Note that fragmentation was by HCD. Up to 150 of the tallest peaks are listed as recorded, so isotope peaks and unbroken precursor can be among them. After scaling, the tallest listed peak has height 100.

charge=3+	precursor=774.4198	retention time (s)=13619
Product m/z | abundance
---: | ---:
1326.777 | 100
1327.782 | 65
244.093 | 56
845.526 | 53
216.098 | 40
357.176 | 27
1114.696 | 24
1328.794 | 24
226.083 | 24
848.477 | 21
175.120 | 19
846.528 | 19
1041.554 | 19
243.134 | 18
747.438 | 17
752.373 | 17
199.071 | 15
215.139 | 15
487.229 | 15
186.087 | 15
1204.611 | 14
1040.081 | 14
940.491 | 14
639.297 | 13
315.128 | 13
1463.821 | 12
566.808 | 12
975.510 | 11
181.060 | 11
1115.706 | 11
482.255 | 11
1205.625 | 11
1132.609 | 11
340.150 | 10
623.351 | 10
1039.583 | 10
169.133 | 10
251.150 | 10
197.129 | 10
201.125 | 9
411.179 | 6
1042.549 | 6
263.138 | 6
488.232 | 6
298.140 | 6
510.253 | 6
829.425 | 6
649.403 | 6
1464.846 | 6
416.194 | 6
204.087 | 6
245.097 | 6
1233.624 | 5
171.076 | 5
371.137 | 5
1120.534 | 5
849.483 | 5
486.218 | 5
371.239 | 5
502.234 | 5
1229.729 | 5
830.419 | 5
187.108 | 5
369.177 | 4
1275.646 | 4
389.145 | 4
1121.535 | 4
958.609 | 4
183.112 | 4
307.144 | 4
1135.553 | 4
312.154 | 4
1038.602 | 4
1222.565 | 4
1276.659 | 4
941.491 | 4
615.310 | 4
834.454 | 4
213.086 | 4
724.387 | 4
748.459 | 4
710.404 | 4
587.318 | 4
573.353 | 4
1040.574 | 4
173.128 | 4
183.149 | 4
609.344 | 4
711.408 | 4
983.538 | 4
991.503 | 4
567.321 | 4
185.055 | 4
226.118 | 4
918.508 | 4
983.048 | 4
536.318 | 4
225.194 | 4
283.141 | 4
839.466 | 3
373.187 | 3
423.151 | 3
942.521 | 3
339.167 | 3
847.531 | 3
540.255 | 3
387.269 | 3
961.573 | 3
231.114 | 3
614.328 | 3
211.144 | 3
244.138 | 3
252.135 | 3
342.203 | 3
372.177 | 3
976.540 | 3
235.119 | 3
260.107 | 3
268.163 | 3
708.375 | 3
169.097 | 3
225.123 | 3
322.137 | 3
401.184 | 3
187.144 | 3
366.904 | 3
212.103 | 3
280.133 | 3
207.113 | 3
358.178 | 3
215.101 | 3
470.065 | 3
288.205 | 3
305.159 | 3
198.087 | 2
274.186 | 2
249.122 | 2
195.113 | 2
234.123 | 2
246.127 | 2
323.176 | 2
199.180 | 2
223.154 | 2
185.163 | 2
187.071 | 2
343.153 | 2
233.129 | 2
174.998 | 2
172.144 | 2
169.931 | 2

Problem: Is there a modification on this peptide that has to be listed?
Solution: Yes, namely carbamidomethylation on C6.

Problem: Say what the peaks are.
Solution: y1 = 175.120 | y2 = 288.205 | y4 = 536.318 | y5 = 649.403 | y6 = 748.459 | y7 = 845.526 | y8 = 958.609 | y10 = 1114.696 | y11 = 1229.729 | y12 = 1326.777 | y13 = 1463.821 | y16++ = 918.508 | y17++ = 983.048 | y18++ = 1039.583 | b2 = 244.093 | b3 = 357.176 | b4 = 486.218 | b2-H2O = 226.083 | b3-H2O = 339.167 | b3-NH3 = 340.150 | a2 = 216.098 | int(PV-CO) = 169.133 | int(IP-CO) = 183.149 | int(LT-CO) = 187.144 | int(PV) = 197.129 | int(IP) = 211.144 | int(PD) = 213.086 | int(LT) = 215.139 | int(IH-CO) = 223.154 | int(EL-H2O) = 225.123 | int(TF-H2O) = 231.114 | int(HP) = 235.119 | int(EL) = 243.134 | int(TF) = 249.122 | int(IH) = 251.150 | int(VC(cam)) = 260.107 | int(LEV) = 342.203 | int(PDGV) = 369.177 | int(ELE) = 372.177 | int(VC(cam)I) = 373.187 | int(C(cam)IH) = 411.179 | int(LEVC(cam)) = 502.234 | int(VC(cam)IH) = 510.253 | int(EL) iso1 = 244.138 | b2 iso1 = 245.097 | b3 iso1 = 358.178 | y7 iso1 = 846.528 | y7 iso2 = 847.531 | y18++ iso1 = 1040.081 | y18++ iso2 = 1040.574 | y10 iso1 = 1115.706 | y12 iso1 = 1327.782 | y12 iso2 = 1328.794

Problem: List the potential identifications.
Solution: NELEVC(cam)IHPDGVIPVLTFLR (prob. 99%)

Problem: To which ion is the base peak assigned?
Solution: The ion observed at m/z 1326.777 is y12. It represents the last 12 residues (PDGVIPVLTFLR), charge 1+.